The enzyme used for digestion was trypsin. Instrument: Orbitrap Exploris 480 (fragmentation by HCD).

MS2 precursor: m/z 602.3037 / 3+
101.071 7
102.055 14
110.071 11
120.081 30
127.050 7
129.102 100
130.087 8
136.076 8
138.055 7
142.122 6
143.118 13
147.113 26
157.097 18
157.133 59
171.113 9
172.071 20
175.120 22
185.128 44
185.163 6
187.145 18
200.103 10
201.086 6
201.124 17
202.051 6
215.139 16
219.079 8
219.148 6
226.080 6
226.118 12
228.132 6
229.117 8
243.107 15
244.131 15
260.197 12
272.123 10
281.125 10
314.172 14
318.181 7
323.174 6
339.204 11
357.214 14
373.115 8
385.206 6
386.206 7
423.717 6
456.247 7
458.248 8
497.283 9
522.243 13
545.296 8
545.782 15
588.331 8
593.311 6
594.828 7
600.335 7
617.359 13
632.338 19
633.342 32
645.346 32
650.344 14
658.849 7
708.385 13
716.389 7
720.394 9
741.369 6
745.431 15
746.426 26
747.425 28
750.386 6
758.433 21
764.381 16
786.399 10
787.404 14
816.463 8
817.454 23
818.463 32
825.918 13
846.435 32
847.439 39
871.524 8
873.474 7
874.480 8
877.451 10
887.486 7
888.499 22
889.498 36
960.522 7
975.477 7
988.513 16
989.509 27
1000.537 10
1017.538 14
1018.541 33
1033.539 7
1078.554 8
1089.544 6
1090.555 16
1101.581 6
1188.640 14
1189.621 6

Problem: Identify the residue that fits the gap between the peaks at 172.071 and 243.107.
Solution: Difference 71.036, in line with alanine (A) (residue mass 71.037).

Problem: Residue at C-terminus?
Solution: R, arginine.

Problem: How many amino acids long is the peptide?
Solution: 16 residues long.

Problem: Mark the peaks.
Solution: imm. Q = 101.071, imm. E = 102.055, imm. H = 110.071, imm. Y = 136.076, b2 = 172.071, y1 = 175.120, b3-NH3 = 226.080, b3 = 243.107, y5++ = 323.174, b4-NH3 = 373.115, y4 = 588.331, y10++ = 594.828, y5 = 645.346, y11-NH3++ = 650.344, y11++ = 658.849, y12++ = 708.385, y6 = 758.433, y7 = 871.524, y8 = 1000.537, y10 = 1188.640

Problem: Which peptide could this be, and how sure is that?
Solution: GNAM[Oxidation]VQSTEILGHYLR (very high, 99%)
Probably mixed in: ALEAALSQIER (2+), giving b2 = 185.128, b3 = 314.172, b4 = 385.206, b5 = 456.247, y5 = 632.338